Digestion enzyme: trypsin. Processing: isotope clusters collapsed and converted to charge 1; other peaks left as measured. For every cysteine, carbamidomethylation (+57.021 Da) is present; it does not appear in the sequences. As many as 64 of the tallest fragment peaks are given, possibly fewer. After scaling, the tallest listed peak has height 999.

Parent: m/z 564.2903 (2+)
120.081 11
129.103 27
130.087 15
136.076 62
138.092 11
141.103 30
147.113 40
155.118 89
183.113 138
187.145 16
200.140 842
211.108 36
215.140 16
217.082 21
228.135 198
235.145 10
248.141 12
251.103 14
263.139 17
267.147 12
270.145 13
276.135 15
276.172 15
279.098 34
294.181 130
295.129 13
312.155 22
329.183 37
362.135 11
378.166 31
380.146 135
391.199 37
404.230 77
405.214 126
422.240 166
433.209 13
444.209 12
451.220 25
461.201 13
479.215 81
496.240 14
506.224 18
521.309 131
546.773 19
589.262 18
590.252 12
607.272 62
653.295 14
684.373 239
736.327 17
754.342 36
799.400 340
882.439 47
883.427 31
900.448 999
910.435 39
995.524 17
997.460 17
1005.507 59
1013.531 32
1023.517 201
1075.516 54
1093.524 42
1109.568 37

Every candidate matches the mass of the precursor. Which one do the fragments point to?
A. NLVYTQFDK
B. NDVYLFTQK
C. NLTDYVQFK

C, NLTDYVQFK. Number of matched b and y ions: 4 for A, 2 for B and 12 for C.

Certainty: confident
Peaks accounted for:
900.448 → y7
200.140 → a2
799.400 → y6
684.373 → y5
228.135 → b2
422.240 → y3
380.146 → int(TDY)
521.309 → y4
294.181 → y2
405.214 → y3-NH3
479.215 → int(TDYV)
404.230 → y3-H2O
136.076 → imm. Y
607.272 → b5
882.439 → y7-H2O
147.113 → y1
329.183 → b3
391.199 → y6-H2O++
211.108 → b2-NH3
279.098 → int(DY)
1013.531 → y8
378.166 → int(DYV)
883.427 → y7-NH3
129.103 → y1-H2O
312.155 → b3-NH3
217.082 → int(TD)
589.262 → b5-H2O
506.224 → int(DYVQ)
263.139 → int(YV)
995.524 → y8-H2O
187.145 → int(LT-CO)
215.140 → int(LT)
130.087 → y1-NH3
276.135 → int(QF)
276.172 → y2-H2O
251.103 → int(DY-CO)
590.252 → b5-NH3
248.141 → int(QF-CO)
444.209 → b4
362.135 → int(TDY-H2O)
120.081 → imm. F
235.145 → int(YV-CO)